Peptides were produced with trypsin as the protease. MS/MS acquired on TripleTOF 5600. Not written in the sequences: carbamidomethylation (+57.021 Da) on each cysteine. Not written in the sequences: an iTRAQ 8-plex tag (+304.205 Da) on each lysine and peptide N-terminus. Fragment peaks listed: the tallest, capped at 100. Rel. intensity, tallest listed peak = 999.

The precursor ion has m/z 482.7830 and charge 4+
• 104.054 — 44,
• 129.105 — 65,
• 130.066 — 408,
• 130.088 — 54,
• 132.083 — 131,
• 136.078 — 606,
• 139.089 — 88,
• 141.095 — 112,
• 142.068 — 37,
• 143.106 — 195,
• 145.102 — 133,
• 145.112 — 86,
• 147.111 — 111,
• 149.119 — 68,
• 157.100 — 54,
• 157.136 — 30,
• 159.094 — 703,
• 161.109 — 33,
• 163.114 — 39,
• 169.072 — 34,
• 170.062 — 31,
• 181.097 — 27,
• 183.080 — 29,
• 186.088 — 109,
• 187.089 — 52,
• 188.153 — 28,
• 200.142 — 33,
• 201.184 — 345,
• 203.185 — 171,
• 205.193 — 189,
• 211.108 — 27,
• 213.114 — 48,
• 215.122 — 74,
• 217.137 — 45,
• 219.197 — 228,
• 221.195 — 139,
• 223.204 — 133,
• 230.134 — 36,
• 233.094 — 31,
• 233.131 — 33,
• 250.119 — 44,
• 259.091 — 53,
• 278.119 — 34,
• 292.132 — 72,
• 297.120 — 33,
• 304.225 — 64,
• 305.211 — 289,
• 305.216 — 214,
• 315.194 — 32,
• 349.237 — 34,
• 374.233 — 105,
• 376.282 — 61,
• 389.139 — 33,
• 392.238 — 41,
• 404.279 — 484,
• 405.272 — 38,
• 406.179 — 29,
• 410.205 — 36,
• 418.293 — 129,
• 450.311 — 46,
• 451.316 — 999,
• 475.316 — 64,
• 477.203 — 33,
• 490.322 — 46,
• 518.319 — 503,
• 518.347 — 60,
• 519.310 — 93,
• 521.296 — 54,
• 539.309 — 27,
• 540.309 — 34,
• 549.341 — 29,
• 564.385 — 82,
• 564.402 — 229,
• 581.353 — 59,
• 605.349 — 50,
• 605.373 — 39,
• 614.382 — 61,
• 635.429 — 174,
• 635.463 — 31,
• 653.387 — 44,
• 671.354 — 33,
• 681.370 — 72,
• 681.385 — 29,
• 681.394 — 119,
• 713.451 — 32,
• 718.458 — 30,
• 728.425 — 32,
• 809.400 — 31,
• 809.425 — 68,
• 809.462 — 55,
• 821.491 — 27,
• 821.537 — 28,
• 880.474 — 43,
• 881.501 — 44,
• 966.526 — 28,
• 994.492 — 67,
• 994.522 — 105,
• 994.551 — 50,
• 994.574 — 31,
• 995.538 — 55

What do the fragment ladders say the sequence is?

Given a precursor m/z of 482.7830 and a charge of 4+, the neutral mass equals 1927.103 Da.

y ions, from the C-terminus, starting at water plus a proton (19.018):
y1 451.316: +432.298 = K(+304.21)
y2 564.402: +113.086 = L/I
y3 635.429: +71.027 = A
Between the last y ion and the whole peptide (MH+): 1292.68 = an unresolved gap

b ladder (N-terminus first), start = proton (1.007):
b1 404.279: +403.272 = V with the terminal +304.21
b2 518.319: +114.040 = N
b3 681.385: +163.066 = Y
b4 809.462: +128.077 = Q

The complement of y 635.429 lies 484.23 from b 809.462: an unresolved gap

Reading, N- to C-terminus: VNYQ<gap 484.23>ALK (unresolved stretches are given as masses). Mass does not tell L from I, so L stands for either.

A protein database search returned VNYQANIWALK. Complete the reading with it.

Gap 484.23 -> ANIW (484.243)
Whole peptide: calculated 1927.114 Da, measured 1927.103.

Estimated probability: 0.99
Peaks accounted for: 451.32 = y1, 159.09 = W immonium, 136.08 = Y immonium, 518.32 = b2, 404.28 = b1, 305.21 = whole tag, 564.40 = y2, 635.43 = y3, 994.52 = b6, 376.28 = a1, 809.46 = b4, 490.32 = a2, 653.39 = a3, 880.47 = b5, 477.20 = internal-NYQA, 681.39 = b3, 966.53 = a6